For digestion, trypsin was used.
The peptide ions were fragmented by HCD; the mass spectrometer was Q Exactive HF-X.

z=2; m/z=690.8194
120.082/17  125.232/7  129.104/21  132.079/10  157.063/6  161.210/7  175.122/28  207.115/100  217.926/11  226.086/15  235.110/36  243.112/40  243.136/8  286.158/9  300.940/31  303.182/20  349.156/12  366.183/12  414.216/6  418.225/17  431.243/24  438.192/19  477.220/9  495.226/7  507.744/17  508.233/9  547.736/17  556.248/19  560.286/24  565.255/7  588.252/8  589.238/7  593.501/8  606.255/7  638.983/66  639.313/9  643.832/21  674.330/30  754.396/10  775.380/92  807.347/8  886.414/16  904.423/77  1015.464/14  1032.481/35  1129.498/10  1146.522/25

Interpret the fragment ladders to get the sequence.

Converting the precursor at m/z 690.8194 (2+) to neutral mass gives 1379.624 Da.

Beginning at water plus a proton (19.018), read the y ions from the C-terminus:
y1 175.122: +156.104 = R
y2 303.182: +128.060 = Q
y3 431.243: +128.061 = Q
y4 560.286: +129.043 = E
y5 674.330: +114.044 = N
y6 775.380: +101.050 = T
y7 904.423: +129.043 = E
y8 1032.481: +128.058 = Q
y9 1146.522: +114.041 = N
Interval from the last y ion to the full peptide (MH+): 234.11 = a mass that would fit A + Y, or F + S, or H + P

The b-ion series, read from the N-terminus, with a start of 1.007 (one proton):
b2 235.110: +234.103 = a mass that would fit A + Y, or F + S, or H + P
b3 349.156: +114.046 = N
b4 477.220: +128.064 = Q
b5 606.255: +129.035 = E

From these steps alone: (234.103 Da)NQETNEQQR.

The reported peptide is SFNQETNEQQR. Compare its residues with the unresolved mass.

SF weighs 234.100, for the gap of 234.103.
Total: 1379.607 Da calculated, 1379.624 Da from the precursor.

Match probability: 0.99
Fragment matches: Imm-F 120.082; y(1) 175.122; a(2) 207.115; b(2) 235.110; internal-NQ 243.112; y(2)-NH3 286.158; y(2) 303.182; b(3) 349.156; y(3)-NH3 414.216; y(3) 431.243; b(4) 477.220; y(8)-H2O 2+ 507.744; y(8)-NH3 2+ 508.233; y(4) 560.286; y(9)-NH3 2+ 565.255; b(5)-H2O 588.252; b(5)-NH3 589.238; b(5) 606.255; y(5) 674.330; y(6) 775.380; y(7)-H2O 886.414; y(7) 904.423; y(8)-NH3 1015.464; y(8) 1032.481; y(9)-NH3 1129.498; y(9) 1146.522